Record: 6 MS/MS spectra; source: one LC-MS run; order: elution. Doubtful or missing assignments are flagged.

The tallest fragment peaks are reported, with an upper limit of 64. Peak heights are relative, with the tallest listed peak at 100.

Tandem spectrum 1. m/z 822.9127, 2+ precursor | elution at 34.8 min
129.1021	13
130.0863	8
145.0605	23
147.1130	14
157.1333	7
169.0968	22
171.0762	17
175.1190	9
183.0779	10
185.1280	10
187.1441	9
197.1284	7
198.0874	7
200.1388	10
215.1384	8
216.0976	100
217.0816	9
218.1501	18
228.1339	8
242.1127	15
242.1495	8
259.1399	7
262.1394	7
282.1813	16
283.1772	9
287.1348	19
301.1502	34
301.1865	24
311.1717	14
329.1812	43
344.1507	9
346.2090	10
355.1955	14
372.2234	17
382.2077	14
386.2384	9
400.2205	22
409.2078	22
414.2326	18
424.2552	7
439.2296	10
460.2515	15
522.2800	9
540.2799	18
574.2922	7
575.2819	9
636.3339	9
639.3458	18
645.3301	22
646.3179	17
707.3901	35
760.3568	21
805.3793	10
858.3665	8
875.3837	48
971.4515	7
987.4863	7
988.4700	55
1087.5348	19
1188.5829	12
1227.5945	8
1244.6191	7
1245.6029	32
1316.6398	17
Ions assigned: -
Sequence: not identified

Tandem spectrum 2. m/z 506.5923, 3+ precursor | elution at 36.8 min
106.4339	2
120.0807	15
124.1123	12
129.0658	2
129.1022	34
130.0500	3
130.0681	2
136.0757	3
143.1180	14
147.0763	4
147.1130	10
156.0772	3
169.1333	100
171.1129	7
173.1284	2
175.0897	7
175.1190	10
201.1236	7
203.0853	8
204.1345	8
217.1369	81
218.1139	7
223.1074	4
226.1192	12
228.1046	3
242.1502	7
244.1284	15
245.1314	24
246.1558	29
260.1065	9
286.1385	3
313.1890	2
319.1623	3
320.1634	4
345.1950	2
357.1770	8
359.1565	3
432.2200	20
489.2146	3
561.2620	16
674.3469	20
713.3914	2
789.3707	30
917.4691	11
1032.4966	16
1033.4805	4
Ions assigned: -
Sequence: none found

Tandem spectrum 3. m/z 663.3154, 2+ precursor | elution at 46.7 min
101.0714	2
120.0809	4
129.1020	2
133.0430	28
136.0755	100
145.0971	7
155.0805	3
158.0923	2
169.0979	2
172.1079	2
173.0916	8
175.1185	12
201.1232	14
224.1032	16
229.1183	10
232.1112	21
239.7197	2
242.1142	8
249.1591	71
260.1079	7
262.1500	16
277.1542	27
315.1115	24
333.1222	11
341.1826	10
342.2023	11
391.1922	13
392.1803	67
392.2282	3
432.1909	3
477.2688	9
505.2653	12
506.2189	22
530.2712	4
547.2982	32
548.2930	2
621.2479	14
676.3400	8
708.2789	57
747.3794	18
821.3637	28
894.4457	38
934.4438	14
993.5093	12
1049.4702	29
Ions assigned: -
Sequence: none found

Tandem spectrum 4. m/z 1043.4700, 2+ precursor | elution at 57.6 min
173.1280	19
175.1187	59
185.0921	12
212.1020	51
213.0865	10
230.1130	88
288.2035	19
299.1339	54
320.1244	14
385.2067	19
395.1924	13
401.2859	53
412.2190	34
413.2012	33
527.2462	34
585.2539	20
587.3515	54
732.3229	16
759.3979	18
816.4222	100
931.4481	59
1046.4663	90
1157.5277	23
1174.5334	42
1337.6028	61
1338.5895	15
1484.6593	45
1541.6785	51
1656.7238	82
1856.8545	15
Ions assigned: -
Sequence: no confident match

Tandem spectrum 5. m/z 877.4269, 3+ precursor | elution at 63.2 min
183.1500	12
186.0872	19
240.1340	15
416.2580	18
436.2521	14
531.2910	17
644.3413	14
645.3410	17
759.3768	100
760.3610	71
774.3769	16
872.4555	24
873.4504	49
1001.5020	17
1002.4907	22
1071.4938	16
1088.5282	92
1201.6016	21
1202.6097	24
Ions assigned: -
Sequence: unassigned

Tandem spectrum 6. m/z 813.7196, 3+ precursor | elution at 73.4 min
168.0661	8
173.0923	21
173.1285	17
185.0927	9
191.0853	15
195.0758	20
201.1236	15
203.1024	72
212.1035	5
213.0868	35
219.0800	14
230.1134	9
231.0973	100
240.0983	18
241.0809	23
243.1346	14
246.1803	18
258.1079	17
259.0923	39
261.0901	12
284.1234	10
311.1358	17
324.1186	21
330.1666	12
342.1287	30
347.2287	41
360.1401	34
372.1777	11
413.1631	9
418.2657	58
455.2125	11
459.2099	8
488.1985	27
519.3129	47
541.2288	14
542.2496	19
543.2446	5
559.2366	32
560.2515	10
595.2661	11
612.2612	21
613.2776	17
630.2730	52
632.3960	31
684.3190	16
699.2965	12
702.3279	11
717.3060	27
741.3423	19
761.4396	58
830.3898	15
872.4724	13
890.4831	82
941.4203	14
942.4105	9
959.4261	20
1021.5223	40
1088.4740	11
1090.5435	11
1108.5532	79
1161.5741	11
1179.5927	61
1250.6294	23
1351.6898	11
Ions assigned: -
Sequence: unknown

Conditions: The biological material was derived from Escherichia coli. Sample conditions: run type: fraction series; material: cells; pool: peptides of all growth temperatures (37°C and 42°C); extract: high pH reversed-phase peptide fraction. Digest: trypsin. The peptides were measured on Q Exactive.